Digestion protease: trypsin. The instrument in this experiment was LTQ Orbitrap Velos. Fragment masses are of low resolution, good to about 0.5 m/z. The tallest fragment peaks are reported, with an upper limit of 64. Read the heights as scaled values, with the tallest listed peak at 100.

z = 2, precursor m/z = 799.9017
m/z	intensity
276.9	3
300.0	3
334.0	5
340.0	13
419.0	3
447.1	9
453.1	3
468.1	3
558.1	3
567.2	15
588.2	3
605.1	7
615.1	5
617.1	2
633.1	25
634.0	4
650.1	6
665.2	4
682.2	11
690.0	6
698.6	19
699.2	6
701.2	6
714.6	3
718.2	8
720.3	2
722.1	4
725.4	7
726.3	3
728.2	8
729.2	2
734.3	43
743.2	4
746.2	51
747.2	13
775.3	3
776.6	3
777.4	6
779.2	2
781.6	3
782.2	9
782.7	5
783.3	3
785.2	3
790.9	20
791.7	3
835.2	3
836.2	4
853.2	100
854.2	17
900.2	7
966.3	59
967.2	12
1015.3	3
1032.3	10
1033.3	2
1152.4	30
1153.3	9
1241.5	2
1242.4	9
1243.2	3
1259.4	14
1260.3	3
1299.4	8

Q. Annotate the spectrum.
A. {"340.0": "y3 +HAL", "453.1": "y4 +I", "567.2": "y5 +N", "682.2": "y6 +D", "853.2": "y8 +GN", "966.3": "y9 +L", "1152.4": "y10 +W", "1299.4": "y11 +F", "650.1": "y11 2+", "743.2": "y13 2+ +GE", "300.0": "b3 +LGE", "447.1": "b4 +F", "633.1": "b5 +W", "746.2": "b6 +L", "1032.3": "b9 +GND", "1259.4": "b11 +NI", "698.6": "b12 2+ +H", "665.2": "y6-NH3", "779.2": "y7-NH3", "835.2": "y8-H2O", "836.2": "y8-NH3", "615.1": "b5-H2O", "728.2": "b6-H2O", "785.2": "b7-H2O", "900.2": "b8-NH3", "1015.3": "b9-NH3", "1241.5": "b11-H2O", "1242.4": "b11-NH3", "419.0": "a4", "605.1": "a5", "718.2": "a6", "775.3": "a7", "734.3": "b13 2+ or y13-H2O 2+", "790.9": "precursor-H2O 2+", "634.0": "b5 iso1", "747.2": "b6 iso1", "854.2": "y8 iso1", "967.2": "y9 iso1", "1033.3": "b9 iso1", "1153.3": "y10 iso1", "1243.2": "b11-NH3 iso1", "1260.3": "b11 iso1"}

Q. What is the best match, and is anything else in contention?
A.
- LGEFWLGNDNIHAL (almost certain)

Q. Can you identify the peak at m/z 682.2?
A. That peak, m/z 682.2, is y6: the last 6 residues (DNIHAL), charge 1+.

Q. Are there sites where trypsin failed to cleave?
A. Missed sites: 0.

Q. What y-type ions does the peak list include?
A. y3, y4, y5, y6, y8, y9, y10, y11 and y13.

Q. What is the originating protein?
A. Ficolin-1 (FCN1, O00602), residues 183 to 196 (other genes whose proteins hold it: 1).